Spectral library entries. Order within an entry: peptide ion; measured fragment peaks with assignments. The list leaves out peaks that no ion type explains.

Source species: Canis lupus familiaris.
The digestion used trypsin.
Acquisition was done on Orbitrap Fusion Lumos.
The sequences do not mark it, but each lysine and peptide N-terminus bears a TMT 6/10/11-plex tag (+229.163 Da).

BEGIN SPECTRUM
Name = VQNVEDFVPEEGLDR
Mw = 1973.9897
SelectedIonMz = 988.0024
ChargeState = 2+
#m/z, Relative intensity, annotation
112.087, 50, immonium R-NH3
175.119, 517, y1+
227.101, 77, int PE
230.170, 999, tag ion
301.244, 343, a1+
329.238, 356, b1+
457.298, 232, b2+
460.252, 350, y4+
571.338, 237, b3+
589.293, 210, y5+
642.415, 136, a4+
670.411, 99, b4+
798.370, 101, y7-NH3+
815.391, 403, y7+
914.477, 683, b6+
1061.538, 992, b7+
1160.618, 319, b8+
1176.552, 298, y10+
1305.599, 256, y11+
1404.654, 152, y12+
1629.757, 223, y14-NH3+
1646.773, 102, y14+
END SPECTRUM
Confidence in the match: 0.99

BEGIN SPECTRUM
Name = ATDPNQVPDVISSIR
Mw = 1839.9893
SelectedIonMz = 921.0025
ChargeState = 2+
#m/z, Relative intensity, annotation
175.119, 106, y1+
212.103, 38, int PN
230.170, 246, tag ion
271.177, 28, y2-NH3+
273.213, 74, a1+
288.203, 23, y2+
301.208, 142, b1+
312.156, 92, int VPD
340.162, 66, int PNQ
374.260, 29, a2+
402.255, 89, b2+
425.241, 25, int PDVI
439.230, 30, int PNQV
462.268, 48, y4+
517.283, 747, b3+
575.353, 34, y5+
674.421, 280, y6+
728.377, 43, b5+
828.441, 52, a6+
856.437, 156, b6+
886.499, 240, y8+
912.004, 47, precursor-H2O++
927.514, 35, a7+
955.506, 150, b7+
985.564, 53, y9+
1113.639, 30, y10+
1167.589, 56, b9+
1227.676, 39, y11+
1266.661, 28, b10+
1306.713, 50, y12-H2O+
1324.725, 999, y12+
1439.742, 28, y13+
END SPECTRUM
Confidence in the match: 0.99

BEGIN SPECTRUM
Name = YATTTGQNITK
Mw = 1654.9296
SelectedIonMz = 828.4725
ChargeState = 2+
#m/z, Relative intensity, annotation
230.170, 999, tag ion
365.239, 194, a1+
376.276, 397, y1+
393.233, 395, b1+
436.277, 129, a2+
464.271, 290, b2+
477.324, 327, y2+
565.319, 225, b3+
590.406, 113, y3+
638.370, 142, a4+
666.369, 211, b4+
704.450, 144, y4+
767.415, 176, b5+
819.961, 103, precursor-NH3++
889.533, 170, y6+
952.495, 181, b7+
990.573, 184, y7+
1066.539, 264, b8+
1091.628, 138, y8+
1179.624, 142, b9+
1192.683, 163, y9+
1263.713, 186, y10+
END SPECTRUM
Confidence in the match: 0.99

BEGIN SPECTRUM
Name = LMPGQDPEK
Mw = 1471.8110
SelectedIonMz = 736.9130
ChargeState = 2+
#m/z, Relative intensity, annotation
230.170, 557, tag ion
283.140, 17, int PGQ
301.114, 17, int GQD
315.259, 227, a1+
343.254, 571, b1+
376.276, 283, y1+
398.167, 119, int PGQD
446.300, 108, a2+
474.295, 481, b2+
505.319, 60, y2+
584.362, 26, y3-H2O+
602.372, 999, y3+
624.262, 16, int PGQDPE
628.372, 16, b4+
717.399, 51, y4+
728.428, 19, a5+
756.430, 35, b5+
871.456, 325, b6+
902.479, 59, y6+
999.531, 337, y7+
1097.548, 20, b8+
1130.571, 63, y8+
END SPECTRUM
Confidence in the match: 0.99

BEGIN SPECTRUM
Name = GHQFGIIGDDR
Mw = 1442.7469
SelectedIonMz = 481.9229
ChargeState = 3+
#m/z, Relative intensity, annotation
101.071, 137, immonium Q
110.072, 62, immonium H
112.087, 26, immonium R-NH3
120.081, 159, immonium F
158.092, 72, y1-NH3+
175.119, 406, y1+
212.629, 123, b2++
230.170, 152, tag ion
259.196, 26, a1+
267.652, 21, b3-H2O++
273.119, 104, y2-NH3+
287.192, 225, b1+
290.146, 739, y2+
318.180, 23, int FGI
350.192, 69, b4++
370.190, 75, b5-NH3++
388.146, 31, y3-NH3+
396.255, 697, a2+
405.173, 20, y3+
424.251, 999, b2+
445.167, 92, y4-NH3+
462.194, 262, y4+
524.314, 234, a3+
552.309, 650, b3+
558.252, 57, y5-NH3+
575.279, 310, y5+
671.382, 155, a4+
681.367, 29, b4-H2O+
688.363, 87, y6+
699.376, 38, b4+
739.373, 43, b5-NH3+
745.385, 335, y7+
756.399, 325, b5+
892.453, 102, y8+
END SPECTRUM
Confidence in the match: 0.99

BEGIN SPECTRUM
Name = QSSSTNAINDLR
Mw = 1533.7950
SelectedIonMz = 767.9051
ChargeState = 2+
#m/z, Relative intensity, annotation
158.093, 33, y1-NH3+
175.119, 192, y1+
186.087, 16, int NA
230.078, 25, int ND
230.171, 239, tag ion
271.177, 76, y2-NH3+
288.203, 999, y2+
330.235, 130, a1+
343.162, 36, int IND
358.229, 213, b1+
403.230, 30, y3+
417.268, 19, a2+
445.261, 80, b2+
500.247, 37, y4-NH3+
504.299, 34, a3+
517.275, 32, y4+
532.293, 75, b3+
591.333, 19, a4+
601.317, 28, b4-H2O+
619.327, 85, b4+
692.376, 25, a5+
701.395, 50, y6+
702.362, 37, b5-H2O+
720.374, 94, b5+
758.900, 59, precursor-H2O++
759.393, 134, precursor-NH3++
798.413, 17, y7-NH3+
806.426, 28, a6+
815.445, 28, y7+
816.406, 23, b6-H2O+
834.417, 190, b6+
877.465, 31, a7+
905.455, 292, b7+
916.485, 30, y8+
1001.516, 34, b8-NH3+
1003.522, 46, y9+
1018.539, 73, b8+
1090.548, 79, y10+
1132.577, 26, b9+
1159.573, 18, y11-H2O+
1177.583, 178, y11+
1229.599, 17, b10-H2O+
1230.579, 54, b10-NH3+
1247.608, 283, b10+
END SPECTRUM
Confidence in the match: 0.99